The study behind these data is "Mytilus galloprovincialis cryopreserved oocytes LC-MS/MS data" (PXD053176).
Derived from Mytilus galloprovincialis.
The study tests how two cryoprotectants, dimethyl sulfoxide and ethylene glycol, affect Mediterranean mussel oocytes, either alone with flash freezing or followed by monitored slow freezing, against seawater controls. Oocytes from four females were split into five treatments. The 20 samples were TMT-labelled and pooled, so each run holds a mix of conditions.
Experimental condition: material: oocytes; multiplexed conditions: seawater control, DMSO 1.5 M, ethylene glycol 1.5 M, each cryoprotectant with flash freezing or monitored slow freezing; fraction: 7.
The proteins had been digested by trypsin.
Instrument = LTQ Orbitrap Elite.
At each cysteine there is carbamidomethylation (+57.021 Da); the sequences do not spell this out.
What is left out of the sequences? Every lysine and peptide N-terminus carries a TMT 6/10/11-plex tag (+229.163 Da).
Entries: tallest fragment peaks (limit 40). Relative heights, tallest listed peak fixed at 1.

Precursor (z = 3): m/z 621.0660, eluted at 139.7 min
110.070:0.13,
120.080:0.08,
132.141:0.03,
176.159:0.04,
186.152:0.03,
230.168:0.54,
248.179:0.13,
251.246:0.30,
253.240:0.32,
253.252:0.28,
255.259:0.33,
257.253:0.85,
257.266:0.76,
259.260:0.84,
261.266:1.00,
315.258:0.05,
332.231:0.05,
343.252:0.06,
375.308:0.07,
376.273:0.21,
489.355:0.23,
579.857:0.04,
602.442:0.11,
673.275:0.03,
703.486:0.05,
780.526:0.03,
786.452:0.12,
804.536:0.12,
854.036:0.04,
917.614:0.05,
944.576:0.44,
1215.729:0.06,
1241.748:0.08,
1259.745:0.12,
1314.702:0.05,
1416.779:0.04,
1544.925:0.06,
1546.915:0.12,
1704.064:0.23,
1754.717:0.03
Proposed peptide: LKEDLTTILK
Estimated probability: 0.99
Molecular formula: C77[13C]12H156N15[15N]3O23
Mass error: -7.7 ppm
Explained intensity: 26%
Bond coverage: 7 of 9
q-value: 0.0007
Protein match: ELMO domain-containing protein (MGAL_10B034952, A0A8B6DTG1)
Taxon: Mytilus galloprovincialis
Observed mass: 1860.176 Da
Order not fixed by the main ion series: K2-D4
Matched peaks:
230.168 intact tag
944.576 b4
489.355 y2
376.273 y1
804.536 y5
1259.745 b7
602.442 y3
1241.748 b7-H2O
343.252 b1
917.614 y6
703.486 y4
315.258 a1
579.857 b6++